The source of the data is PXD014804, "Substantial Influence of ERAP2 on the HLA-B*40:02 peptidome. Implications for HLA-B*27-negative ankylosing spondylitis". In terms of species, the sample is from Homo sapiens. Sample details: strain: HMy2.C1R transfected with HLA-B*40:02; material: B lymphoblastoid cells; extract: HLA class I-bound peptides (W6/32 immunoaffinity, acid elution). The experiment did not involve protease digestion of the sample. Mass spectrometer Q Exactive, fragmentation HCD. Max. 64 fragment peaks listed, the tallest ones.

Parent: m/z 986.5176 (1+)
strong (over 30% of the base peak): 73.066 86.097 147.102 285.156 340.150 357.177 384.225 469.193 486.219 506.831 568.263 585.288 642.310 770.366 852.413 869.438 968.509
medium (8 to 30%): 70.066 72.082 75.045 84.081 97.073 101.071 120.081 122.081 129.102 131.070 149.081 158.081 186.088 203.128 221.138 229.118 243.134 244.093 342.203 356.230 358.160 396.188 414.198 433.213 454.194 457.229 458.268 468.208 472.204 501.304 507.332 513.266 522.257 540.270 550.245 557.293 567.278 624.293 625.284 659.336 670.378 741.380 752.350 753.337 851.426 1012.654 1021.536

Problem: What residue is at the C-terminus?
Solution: Valine (V).

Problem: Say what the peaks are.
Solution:
501.304,y5
244.093,b2
357.177,b3
486.219,b4
585.288,b5
642.310,b6
770.366,b7
869.438,b8
384.225,y4-18
468.208,b4-18
469.193,b4-17
567.278,b5-18
568.263,b5-17
624.293,b6-18
625.284,b6-17
752.350,b7-18
753.337,b7-17
851.426,b8-18
852.413,b8-17
101.071,a1
557.293,a5
968.509,precursor-18
186.088,internal-GQ
229.118,internal-DL
243.134,internal-LE
285.156,internal-VGQ
340.150,internal-DLE-18
342.203,internal-LEV
358.160,internal-DLE
414.198,internal-EVGQ
457.229,internal-DLEV
72.082,Imm-V
86.097,Imm-L/I

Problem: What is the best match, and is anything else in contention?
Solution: QDLEVGQVV (confident, 99%)

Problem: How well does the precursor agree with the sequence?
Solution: Error +2.3 ppm vs. calculated m/z 986.5153.

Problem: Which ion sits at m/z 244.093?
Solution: The peak at m/z 244.093 belongs to b2, i.e. the first 2 residues (QD), charge 1+.